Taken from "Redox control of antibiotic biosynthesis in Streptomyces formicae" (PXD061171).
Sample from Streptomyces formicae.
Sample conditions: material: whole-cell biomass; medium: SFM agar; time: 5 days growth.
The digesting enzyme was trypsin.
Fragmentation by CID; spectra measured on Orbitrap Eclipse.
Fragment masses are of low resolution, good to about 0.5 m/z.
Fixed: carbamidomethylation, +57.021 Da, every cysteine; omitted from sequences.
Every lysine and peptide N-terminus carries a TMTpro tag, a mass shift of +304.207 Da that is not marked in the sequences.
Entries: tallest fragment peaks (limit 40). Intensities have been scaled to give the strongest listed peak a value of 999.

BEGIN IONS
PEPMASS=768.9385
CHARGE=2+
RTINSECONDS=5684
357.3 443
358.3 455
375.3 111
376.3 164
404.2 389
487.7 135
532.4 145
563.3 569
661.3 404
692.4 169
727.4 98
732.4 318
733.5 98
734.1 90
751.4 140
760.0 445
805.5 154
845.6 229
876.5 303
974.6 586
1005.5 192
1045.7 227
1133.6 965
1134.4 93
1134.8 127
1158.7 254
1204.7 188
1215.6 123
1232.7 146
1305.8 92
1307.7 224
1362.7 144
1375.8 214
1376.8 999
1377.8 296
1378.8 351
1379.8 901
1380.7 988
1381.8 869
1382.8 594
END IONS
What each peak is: {"376.3": "a1", "404.2": "b1", "532.4": "b2", "563.3": "y5", "661.3": "b3", "692.4": "y6", "732.4": "b4", "733.5": "b4 M+1", "760.0": "parent-H2O^2+", "805.5": "y7", "845.6": "b5", "876.5": "y8", "974.6": "b6", "1005.5": "y9", "1045.7": "b7", "1133.6": "y10", "1158.7": "b8", "1362.7": "b10"}
Suggested sequence: VQEAIEALGFR
Probability: 99%
Modified residues: only the fixed ones
Formula: C63[13C]7H114N16[15N]2O20
Mass error: -0.5 ppm
Bonds covered: 9 of 10
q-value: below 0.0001
Neutral mass: 1535.862 Da
Order taken from the database: G9-F10